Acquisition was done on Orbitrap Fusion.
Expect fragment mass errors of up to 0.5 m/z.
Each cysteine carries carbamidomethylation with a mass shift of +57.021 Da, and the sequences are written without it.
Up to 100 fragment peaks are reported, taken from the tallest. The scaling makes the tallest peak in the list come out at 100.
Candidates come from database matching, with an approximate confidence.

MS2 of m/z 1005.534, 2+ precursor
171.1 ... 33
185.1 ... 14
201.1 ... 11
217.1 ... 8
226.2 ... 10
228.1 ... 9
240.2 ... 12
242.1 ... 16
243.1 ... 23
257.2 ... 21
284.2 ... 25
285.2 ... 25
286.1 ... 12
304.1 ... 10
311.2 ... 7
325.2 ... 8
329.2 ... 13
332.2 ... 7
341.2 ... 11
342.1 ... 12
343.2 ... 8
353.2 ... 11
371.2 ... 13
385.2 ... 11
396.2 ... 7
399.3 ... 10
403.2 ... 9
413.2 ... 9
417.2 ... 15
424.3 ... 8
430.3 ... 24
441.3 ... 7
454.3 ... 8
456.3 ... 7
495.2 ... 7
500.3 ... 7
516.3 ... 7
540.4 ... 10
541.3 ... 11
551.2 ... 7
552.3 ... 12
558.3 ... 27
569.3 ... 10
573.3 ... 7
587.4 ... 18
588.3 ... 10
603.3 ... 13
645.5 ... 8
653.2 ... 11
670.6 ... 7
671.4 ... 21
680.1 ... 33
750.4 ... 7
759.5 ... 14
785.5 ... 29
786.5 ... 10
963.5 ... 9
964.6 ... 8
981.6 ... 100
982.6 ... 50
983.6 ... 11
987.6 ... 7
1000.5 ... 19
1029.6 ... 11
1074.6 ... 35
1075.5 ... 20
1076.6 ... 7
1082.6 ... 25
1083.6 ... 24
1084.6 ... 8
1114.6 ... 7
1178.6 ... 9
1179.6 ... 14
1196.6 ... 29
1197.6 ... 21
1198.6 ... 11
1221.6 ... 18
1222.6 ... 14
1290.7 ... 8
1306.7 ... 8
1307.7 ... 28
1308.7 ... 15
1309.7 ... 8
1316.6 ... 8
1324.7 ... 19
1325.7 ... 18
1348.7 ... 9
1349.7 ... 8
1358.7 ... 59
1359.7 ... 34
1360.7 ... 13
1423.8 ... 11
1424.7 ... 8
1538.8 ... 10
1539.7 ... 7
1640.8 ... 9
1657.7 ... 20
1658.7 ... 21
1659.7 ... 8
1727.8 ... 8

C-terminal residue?
The residue is lysine (K).

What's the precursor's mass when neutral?
Evaluating 2 × (m/z − 1.00728) gives 2009.053 Da.

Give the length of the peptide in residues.
A total of 19 residues.

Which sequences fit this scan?
AVLSTDVQNTPVNLQTSSK[Label:13C(6)15N(2)] 0.99

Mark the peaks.
981.6 y9, 982.6 y9 isotope, 171.1 b2, 1196.6 y11, 785.5 y7, 1307.7 y12-17, 558.3 y5, 284.2 b3, 1082.6 y10, 430.3 y4, 1197.6 y11 isotope, 671.4 y6, 1324.7 y12, 1325.7 y12 isotope, 587.4 b6, 242.1 y2, 1308.7 y12-17 isotope, 1179.6 y11-17, 329.2 y3, 371.2 b4, 1423.8 y13, 1029.6 b10, 541.3 y5-17, 353.2 b4-18, 1538.8 y14, 569.3 b6-18, 1178.6 y11-18, 963.5 y9-18, 413.2 y4-17, 454.3 b5-18, 1306.7 y12-18, 1539.7 y14 isotope, 311.2 y3-18

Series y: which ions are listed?
y2, y3, y4, y5, y6, y7, y9, y10, y11, y12, y13 and y14.